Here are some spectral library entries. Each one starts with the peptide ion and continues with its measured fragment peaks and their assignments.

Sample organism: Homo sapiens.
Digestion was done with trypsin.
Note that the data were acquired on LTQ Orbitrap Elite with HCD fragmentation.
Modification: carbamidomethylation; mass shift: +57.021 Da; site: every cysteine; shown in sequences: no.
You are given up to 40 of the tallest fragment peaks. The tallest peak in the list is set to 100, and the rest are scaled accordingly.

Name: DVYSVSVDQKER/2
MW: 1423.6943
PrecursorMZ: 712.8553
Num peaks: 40
129.102 38
136.076 91 immonium Y
175.119 51 y_1
187.108 48 a_2
215.103 25 b_2
273.118 22
378.163 22 b_3
423.082 24
447.189 25 b_4-H2O
543.327 25
560.314 21 y_4
560.822 25
560.926 24
577.919 22
581.060 22
585.376 59
605.810 30 y_10^2+
616.252 20
626.975 26
628.829 21
640.809 34
640.952 52
642.731 38
657.874 35
663.391 40
667.467 25
668.560 27
675.342 21 y_5
694.363 22
703.857 24 precursor-H2O^2+
722.241 24
730.286 30
731.319 33
859.439 26
861.444 100 y_7
960.500 39 y_8
1047.544 61 y_9
1151.525 50
1152.546 26
1210.621 22 y_10
How sure: confident

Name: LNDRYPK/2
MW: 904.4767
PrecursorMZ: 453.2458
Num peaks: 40
129.103 39 y_1-H2O
136.076 15 immonium Y
140.144 10
141.102 8
147.113 14 y_1
175.119 17
183.113 12
186.124 8
187.071 8
203.102 8
211.107 8 b_2-NH3
226.154 14 y_2-H2O
228.134 8 b_2
244.167 30 y_2
317.670 7
324.984 8
360.914 9
376.886 16
378.883 9
396.705 18 y_6^2+
402.190 10
444.225 9
444.732 15 precursor-NH3^2+
499.264 23 b_4
549.245 9 internal-NDRY
563.332 17 y_4
631.294 7
634.333 18 a_5
648.318 16
662.323 38 b_5
678.360 47 y_5
679.355 14
692.313 8
702.406 11
774.382 15 y_6-H2O
775.383 27 y_6-NH3
776.399 11
777.394 19
792.400 100 y_6
803.375 20
How sure: confident